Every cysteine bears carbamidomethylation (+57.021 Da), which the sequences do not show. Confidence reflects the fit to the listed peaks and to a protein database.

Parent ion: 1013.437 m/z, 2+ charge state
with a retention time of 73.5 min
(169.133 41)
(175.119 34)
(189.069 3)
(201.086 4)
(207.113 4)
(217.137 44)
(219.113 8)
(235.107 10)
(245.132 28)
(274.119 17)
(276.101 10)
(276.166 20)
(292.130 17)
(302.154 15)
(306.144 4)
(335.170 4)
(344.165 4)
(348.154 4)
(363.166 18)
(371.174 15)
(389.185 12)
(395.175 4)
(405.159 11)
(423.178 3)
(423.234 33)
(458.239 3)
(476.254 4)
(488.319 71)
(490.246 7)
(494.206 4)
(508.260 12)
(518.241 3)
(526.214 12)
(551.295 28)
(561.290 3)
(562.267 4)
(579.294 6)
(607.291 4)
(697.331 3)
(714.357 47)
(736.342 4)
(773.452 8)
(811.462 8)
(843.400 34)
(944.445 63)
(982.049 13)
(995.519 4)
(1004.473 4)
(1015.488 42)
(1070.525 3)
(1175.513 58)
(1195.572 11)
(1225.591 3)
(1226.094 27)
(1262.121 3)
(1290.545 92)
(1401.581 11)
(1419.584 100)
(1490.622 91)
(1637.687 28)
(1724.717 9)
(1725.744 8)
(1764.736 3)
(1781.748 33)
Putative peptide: LMGSFAEDCATEYQFTR, 0.99
PTMs: only the fixed ones
Formula: C87H128N22O30S2
Monoisotopic mass: 2024.8608 Da
Share of listed intensity explained: 75%
Bond coverage: 15 of 16
Ions assigned: y1 175.119; int. MG 189.069; int. AE 201.086; int. SF-CO 207.113; a2 217.137; int. FA 219.113; int. SF 235.107; b2 245.132; int. MGS 276.101; y2 276.166; int. YQ 292.130; b3 302.154; int. SFA 306.144; int. FAE 348.154; int. GSFA 363.166; b4-H2O 371.174; b4 389.185; y3 423.234; b5-H2O 518.241; y4 551.295; a6 579.294; b6 607.291; y5-NH3 697.331; y5 714.357; y6 843.400; y7 944.445; y8 1015.488; y9 1175.513; y10 1290.545; y11-H2O 1401.581; y11 1419.584; y12 1490.622; y13 1637.687; y14 1724.717; y15 1781.748

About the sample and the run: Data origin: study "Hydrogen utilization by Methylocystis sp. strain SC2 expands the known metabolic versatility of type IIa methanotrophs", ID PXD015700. Source organism: Methylocystis hydrogenophila. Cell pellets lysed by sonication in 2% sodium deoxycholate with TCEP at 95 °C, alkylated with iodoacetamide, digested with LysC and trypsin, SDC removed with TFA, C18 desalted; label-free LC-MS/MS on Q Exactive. Sample details: strain: SC2; material: cells. The peptides come from proteins digested with trypsin. The peptides were measured on Q Exactive.